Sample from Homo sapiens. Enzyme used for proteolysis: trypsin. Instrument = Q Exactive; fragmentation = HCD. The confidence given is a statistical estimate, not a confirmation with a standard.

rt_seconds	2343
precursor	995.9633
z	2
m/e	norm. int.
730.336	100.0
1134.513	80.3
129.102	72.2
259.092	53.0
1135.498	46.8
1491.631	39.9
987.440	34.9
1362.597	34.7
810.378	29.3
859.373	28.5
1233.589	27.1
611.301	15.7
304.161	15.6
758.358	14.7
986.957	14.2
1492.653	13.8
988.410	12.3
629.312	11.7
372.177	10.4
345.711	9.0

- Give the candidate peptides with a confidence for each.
  EEIKEEVFQEPAEEER
Chance of being right: 99%

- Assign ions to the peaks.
  m/z 259.092: b2
m/z 304.161: y2
m/z 372.177: b3
m/z 611.301: b5-H2O
m/z 629.312: b5
m/z 730.336: y6
m/z 758.358: b6
m/z 810.378: y13 2+
m/z 859.373: y7
m/z 986.957: p-H2O 2+
m/z 987.440: y8
m/z 1134.513: y9
m/z 1233.589: y10
m/z 1362.597: y11
m/z 1491.631: y12

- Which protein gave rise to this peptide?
  RNA-binding protein 27 (RBM27, Q9P2N5), residues 96 to 111.

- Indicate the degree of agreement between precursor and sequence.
  From the calculated m/z, 995.9656, an error of -2.4 ppm follows.